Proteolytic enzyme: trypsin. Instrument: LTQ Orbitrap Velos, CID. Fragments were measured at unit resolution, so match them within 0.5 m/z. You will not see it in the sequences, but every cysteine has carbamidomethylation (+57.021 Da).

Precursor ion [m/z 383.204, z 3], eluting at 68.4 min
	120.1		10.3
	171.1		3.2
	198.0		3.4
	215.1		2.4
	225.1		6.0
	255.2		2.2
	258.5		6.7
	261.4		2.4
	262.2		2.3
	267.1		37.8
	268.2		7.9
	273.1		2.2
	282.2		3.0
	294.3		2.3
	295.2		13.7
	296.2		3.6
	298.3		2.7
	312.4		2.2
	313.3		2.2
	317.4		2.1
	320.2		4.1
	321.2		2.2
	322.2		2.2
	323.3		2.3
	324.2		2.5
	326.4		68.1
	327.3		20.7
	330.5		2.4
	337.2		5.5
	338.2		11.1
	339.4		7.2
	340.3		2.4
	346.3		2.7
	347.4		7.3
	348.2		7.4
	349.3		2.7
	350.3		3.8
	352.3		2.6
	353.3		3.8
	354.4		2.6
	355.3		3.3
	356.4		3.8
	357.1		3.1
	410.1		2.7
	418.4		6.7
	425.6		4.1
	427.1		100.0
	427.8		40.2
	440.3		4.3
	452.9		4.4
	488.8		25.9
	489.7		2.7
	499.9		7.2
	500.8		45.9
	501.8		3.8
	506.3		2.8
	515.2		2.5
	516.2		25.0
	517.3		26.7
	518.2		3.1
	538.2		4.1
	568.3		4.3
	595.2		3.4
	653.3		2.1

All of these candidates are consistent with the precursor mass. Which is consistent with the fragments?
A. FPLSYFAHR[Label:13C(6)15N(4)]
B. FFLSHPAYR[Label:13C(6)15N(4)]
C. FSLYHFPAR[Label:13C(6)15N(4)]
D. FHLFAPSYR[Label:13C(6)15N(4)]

The answer is B. The counts of b and y ions that match are 3 for A, 8 for B, 5 for C and 4 for D.

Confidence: probable
Fragment assignments:
y7²⁺: 427.1
y8²⁺: 500.8
a2: 267.1
y4: 516.2
b2: 295.2
immonium F: 120.1
y2: 348.2
y5: 653.3